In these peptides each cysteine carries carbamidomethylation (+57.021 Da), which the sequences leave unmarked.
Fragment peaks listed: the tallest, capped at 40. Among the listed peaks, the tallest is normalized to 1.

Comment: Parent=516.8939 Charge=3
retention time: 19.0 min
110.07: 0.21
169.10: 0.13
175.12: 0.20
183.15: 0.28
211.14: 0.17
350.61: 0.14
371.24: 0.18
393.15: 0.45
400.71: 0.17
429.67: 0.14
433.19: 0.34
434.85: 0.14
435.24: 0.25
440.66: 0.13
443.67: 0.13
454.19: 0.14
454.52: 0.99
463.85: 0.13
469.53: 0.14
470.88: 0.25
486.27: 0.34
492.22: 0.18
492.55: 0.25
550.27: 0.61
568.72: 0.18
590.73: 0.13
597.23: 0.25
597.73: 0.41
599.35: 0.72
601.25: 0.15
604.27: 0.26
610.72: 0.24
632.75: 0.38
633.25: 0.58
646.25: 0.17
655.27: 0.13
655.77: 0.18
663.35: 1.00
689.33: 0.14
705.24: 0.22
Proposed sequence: LPASPETHLDM[+15.9949]LR + an iron(III) ion in place of three protons (+52.911 Da) (site open), 90%
Source protein: Receptor tyrosine-protein kinase erbB-2 (ERBB2, P04626)
Residues: 35-47
Protein's organism: Homo sapiens
Observed mass: 1547.660 Da
Peak identities:
663.35: y5
599.35: y5-CH4SO
550.27: y4
486.27: y4-CH4SO
183.15: a2
435.24: y3
110.07: Imm-H
175.12: y1
371.24: y3-CH4SO
211.14: b2
400.71: y6^2+
590.73: y9^2+
443.67: b8^2+

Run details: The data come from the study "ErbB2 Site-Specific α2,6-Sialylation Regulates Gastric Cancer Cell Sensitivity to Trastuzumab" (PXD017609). Taxon: Homo sapiens. Enzyme used for proteolysis: trypsin. Spectra from Orbitrap Fusion, fragmentation method HCD.